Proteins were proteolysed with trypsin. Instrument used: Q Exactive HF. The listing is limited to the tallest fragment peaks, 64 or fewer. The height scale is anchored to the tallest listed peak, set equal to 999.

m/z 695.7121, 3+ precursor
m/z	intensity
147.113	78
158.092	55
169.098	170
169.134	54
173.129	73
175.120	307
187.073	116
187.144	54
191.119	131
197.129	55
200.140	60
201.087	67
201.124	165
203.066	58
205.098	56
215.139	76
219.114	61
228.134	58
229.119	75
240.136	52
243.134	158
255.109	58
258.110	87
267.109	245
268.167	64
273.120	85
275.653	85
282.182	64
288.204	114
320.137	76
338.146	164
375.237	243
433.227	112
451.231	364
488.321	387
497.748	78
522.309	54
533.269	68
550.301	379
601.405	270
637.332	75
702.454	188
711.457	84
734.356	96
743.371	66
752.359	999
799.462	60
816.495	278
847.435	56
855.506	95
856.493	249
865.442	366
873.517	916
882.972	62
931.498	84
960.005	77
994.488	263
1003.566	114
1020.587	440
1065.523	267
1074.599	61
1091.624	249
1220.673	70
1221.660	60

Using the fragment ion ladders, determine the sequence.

For the precursor at m/z 695.7121 in charge state 3+, the neutral mass is 2084.114 Da.

y-ion ladder, read starting at the C-terminus, from H2O plus a proton (19.018):
y1 175.120: +156.102 = R
y2 288.204: +113.084 = L/I
y3 375.237: +87.033 = S
y4 488.321: +113.084 = L/I
y5 601.405: +113.084 = L/I
y6 702.454: +101.049 = T
y7 816.495: +114.041 = N
y8 873.517: +57.022 = G
y9 1020.587: +147.070 = F
y10 1091.624: +71.037 = A
y11 1220.673: +129.049 = E
From the final y ion to the full peptide (MH+): 864.45 = a stretch of undetermined residues

b ions: N-terminus first, starting mass one proton (1.007):
b2 267.109: +266.102 = a gap that fits E + H (order open)
b3 338.146: +71.037 = A
b4 451.231: +113.085 = L/I
b5 550.301: +99.070 = V
b6 637.332: +87.031 = S
b7 752.359: +115.027 = D
b8 865.442: +113.083 = L/I
b9 994.488: +129.046 = E
b10 1065.523: +71.035 = A

So far the sequence reads [266.102]ALVSDLEAFGNTLLSLR, with masses in place of the unread parts. Mass does not tell L from I, so L stands for either.

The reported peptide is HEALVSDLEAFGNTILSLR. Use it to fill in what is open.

266.102 = HE (calculated 266.102)
The peptide's calculated mass is 2084.090 Da.

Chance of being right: 0.99
Peak labels:
ion	m/z
y(1)	175.120
y(2)	288.204
y(3)	375.237
y(4)	488.321
y(5)	601.405
y(6)	702.454
y(7)	816.495
y(8)	873.517
y(9)	1020.587
y(10)	1091.624
y(11)	1220.673
b(2)	267.109
b(3)	338.146
b(4)	451.231
b(5)	550.301
b(5)²⁺	275.653
b(6)	637.332
b(7)	752.359
b(8)	865.442
b(8)²⁺	433.227
b(9)	994.488
b(9)²⁺	497.748
b(10)	1065.523
b(10)²⁺	533.269
y(1)-NH3	158.092
y(7)-NH3	799.462
y(8)-H2O	855.506
y(8)-NH3	856.493
y(9)-NH3	1003.566
y(10)-NH3	1074.599
b(3)-H2O	320.137
b(8)-H2O	847.435
int LS-CO	173.129
int TI-CO	187.144
int AF-CO	191.119
int TI-H2O	197.129
int EA	201.087
int LS	201.124
int SD	203.066
int FG	205.098
int TI	215.139
int AF	219.114
int DL	229.119
int LE	243.134
int GNT-H2O	255.109
int GNT	273.120